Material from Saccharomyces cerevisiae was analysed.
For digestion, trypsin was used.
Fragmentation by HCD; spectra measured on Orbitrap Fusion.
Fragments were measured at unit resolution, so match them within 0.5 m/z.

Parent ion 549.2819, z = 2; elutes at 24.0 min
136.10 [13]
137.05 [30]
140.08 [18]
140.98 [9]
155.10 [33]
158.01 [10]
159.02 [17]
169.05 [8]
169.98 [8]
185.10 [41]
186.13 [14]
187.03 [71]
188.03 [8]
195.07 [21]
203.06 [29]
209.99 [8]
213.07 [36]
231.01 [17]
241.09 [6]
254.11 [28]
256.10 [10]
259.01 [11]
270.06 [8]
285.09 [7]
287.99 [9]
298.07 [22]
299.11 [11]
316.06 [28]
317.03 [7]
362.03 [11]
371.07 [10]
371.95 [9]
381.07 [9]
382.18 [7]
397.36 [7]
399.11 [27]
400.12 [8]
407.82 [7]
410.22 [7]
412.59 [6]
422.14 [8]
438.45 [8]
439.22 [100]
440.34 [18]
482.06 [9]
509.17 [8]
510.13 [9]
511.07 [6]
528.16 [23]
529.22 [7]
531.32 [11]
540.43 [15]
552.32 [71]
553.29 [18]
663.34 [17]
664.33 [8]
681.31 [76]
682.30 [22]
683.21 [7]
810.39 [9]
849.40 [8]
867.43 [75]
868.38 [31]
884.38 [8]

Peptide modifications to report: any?
Yes, it carries a heavy SILAC label on K10.

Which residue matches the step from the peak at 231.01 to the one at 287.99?
With a residue mass of 57.02, glycine (G) matches the gap of 56.98.

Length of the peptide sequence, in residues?
Peptide length = 10 residues.

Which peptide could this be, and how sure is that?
{"ETGEELGQVK(+8)": "99%"}

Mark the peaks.
137.05,y1-18
155.10,y1
203.06,a2
213.07,b2-18
231.01,b2
254.11,y2
270.06,b3-18
287.99,b3
382.18,y3
399.11,b4-18
439.22,y4
440.34,y4 13C
528.16,b5-18
529.22,b5-18 13C
540.43,p-18(2+)
552.32,y5
553.29,y5 13C
663.34,y6-18
681.31,y6
682.30,y6 13C
810.39,y7
849.40,y8-18
867.43,y8
868.38,y8 13C